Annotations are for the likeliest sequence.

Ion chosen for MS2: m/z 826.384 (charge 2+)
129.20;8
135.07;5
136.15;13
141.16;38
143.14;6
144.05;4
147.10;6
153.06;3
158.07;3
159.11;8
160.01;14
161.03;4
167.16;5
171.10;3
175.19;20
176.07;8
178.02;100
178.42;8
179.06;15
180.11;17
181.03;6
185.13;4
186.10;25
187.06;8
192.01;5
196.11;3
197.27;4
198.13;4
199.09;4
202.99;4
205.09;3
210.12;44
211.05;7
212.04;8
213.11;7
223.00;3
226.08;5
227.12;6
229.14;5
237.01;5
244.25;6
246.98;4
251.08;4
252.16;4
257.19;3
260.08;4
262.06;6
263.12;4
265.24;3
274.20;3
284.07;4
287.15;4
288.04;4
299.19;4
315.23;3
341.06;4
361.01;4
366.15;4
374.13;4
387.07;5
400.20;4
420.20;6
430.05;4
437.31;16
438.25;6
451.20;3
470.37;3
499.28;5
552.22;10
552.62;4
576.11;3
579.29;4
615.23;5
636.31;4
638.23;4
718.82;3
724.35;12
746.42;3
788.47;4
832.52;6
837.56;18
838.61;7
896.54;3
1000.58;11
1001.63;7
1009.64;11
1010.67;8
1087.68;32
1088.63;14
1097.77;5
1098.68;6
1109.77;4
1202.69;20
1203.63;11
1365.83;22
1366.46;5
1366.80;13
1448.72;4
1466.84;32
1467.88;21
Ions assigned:
175.19 y1+ +R
274.20 y2+ +V
437.31 y3+ +Y
552.22 y4+ +D
724.35 y6+ +GD
837.56 y7+ +L
1000.58 y8+ +Y
1087.68 y9+ +S
1202.69 y10+ +D
1365.83 y11+ +Y
1466.84 y12+ +T
186.10 b1+ +[Carbamidomethyl]-K
287.15 b2+ +T
257.19 y2-NH3+
1448.72 y12-H2O+
136.15 Y immonium
438.25 y3+ iso1
838.61 y7+ iso1
1001.63 y8+ iso1
1088.63 y9+ iso1
1203.63 y10+ iso1
1467.88 y12+ iso1
Candidates, best first:
1) [Carbamidomethyl]-KTYDSYLGDDYVR | leaning
2) K[Carbamidomethyl]TYDSYLGDDYVR | doubtful
These differ only in where the modification sits.
Measured neutral mass: 1650.753 Da

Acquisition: Protease for the digest: trypsin. Which fragmentation method? HCD. Expect fragment mass errors of up to 0.5 m/z.